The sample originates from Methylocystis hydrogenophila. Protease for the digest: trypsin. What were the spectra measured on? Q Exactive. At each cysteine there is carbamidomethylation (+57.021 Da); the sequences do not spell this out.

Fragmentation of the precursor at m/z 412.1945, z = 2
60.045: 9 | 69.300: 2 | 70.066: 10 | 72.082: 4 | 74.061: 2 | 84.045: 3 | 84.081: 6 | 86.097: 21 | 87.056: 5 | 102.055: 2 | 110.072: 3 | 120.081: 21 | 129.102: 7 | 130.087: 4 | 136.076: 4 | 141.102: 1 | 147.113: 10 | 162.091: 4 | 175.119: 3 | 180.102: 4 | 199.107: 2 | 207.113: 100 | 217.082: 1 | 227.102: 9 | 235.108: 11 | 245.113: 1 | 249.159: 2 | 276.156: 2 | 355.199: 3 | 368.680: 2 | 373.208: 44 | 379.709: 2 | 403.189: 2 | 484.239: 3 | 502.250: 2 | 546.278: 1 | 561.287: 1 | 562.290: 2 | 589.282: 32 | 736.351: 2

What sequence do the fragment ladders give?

The 2+ precursor ion, m/z 412.1945, has neutral mass 822.374 Da.

y ladder (C-terminus first), start = water + proton (19.018):
y1 147.113: +128.095 = K
y2 276.156: +129.043 = E
y3 373.208: +97.052 = P
y4 502.250: +129.042 = E
y5 589.282: +87.032 = S
y6 736.351: +147.069 = F
Gap between the last y ion and the whole peptide (MH+): 87.03 = S

So the match is SFSEPEK, and its mass works out to 822.376 Da.

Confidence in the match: near certain
Peak assignments:
  60.045 a1
  70.066 imm P
  84.045 imm E-H2O
  84.081 imm K-NH3
  102.055 imm E
  120.081 imm F
  129.102 y1-H2O
  130.087 y1-NH3
  147.113 y1
  199.107 internal-EP-CO
  207.113 a2
  217.082 internal-SE
  227.102 internal-EP
  235.108 b2
  276.156 y2
  355.199 y3-H2O
  368.680 y6 2+
  373.208 y3
  403.189 prec-H2O 2+
  484.239 y4-H2O
  502.250 y4
  589.282 y5
  736.351 y6